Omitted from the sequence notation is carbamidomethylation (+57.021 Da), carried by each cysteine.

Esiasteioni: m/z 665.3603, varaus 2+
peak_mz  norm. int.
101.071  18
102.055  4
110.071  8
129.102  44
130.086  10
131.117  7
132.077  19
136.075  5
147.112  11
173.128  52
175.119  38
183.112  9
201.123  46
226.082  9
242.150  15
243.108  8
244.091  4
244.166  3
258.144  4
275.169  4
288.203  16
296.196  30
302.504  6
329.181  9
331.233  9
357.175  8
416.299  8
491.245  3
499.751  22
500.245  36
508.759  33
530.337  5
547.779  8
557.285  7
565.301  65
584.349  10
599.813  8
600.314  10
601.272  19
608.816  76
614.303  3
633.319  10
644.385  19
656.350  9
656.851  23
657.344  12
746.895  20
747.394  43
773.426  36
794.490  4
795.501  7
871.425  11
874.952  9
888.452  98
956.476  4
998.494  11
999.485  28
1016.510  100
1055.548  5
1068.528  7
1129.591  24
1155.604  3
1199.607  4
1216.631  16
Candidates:
* ISIQDENNKLR, 0.99
PTMs: none; Chemical formula: C55H96N18O20; Calculated monoisotopic mass: 1328.7048 Da; Precursor mass error: +0.9 ppm; Explained intensity: 74%; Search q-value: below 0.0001
Fragment annotation: imm Q at 101.071; imm E at 102.055; a2 at 173.128; y1 at 175.119; b2-H2O at 183.112; b2 at 201.123; IQ internal at 242.150; QD internal at 244.091; y2 at 288.203; b3-H2O at 296.196; SIQ internal at 329.181; IQD internal at 357.175; y3 at 416.299; y8-H2O++ at 499.751; y8-NH3++ at 500.245; y8++ at 508.759; y4 at 530.337; b5 at 557.285; y9++ at 565.301; y10-H2O++ at 599.813; y10-H2O++ isotope at 600.314; y10++ at 608.816; y5 at 644.385; p-H2O++ at 656.350; p-NH3++ at 656.851; y6 at 773.426; y7-NH3 at 871.425; y7 at 888.452; y8-H2O at 998.494; y8-NH3 at 999.485; y8 at 1016.510; y9 at 1129.591; b10 at 1155.604; y10-NH3 at 1199.607; y10 at 1216.631

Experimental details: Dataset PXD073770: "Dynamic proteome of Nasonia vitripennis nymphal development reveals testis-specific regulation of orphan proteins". The analysed material came from Nasonia vitripennis. Cleaved with trypsin. Acquired on Q Exactive HF.